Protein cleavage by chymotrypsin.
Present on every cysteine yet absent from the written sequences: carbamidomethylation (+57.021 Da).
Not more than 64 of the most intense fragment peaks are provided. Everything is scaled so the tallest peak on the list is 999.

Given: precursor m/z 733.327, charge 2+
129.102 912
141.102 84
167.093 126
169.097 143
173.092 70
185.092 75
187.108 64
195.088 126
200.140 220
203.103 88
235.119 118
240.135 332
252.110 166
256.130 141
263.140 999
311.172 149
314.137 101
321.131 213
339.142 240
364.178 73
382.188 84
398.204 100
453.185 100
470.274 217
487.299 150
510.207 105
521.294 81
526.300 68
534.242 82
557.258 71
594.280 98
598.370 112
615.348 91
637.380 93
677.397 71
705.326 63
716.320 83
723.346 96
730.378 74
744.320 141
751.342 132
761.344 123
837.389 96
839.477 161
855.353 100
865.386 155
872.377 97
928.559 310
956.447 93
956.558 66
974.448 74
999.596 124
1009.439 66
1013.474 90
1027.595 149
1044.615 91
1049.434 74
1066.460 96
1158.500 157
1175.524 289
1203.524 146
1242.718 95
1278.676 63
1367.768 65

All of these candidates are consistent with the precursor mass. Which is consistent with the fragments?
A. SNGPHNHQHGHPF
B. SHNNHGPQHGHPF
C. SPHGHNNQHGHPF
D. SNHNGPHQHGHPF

Option D: SNHNGPHQHGHPF.

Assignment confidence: high
Matched peaks: {"263.140": "y2+", "321.131": "b3-H2O+", "339.142": "b3+", "382.188": "y3-H2O+", "453.185": "b4+", "510.207": "b5+", "557.258": "internal-PHQHG", "594.280": "y5+", "716.320": "a7+", "744.320": "b7+", "855.353": "b8-NH3+", "872.377": "b8+", "956.447": "y8+", "1009.439": "b9+", "1013.474": "y9+", "1049.434": "b10-NH3+", "1066.460": "b10+", "1175.524": "a11+", "1203.524": "b11+"}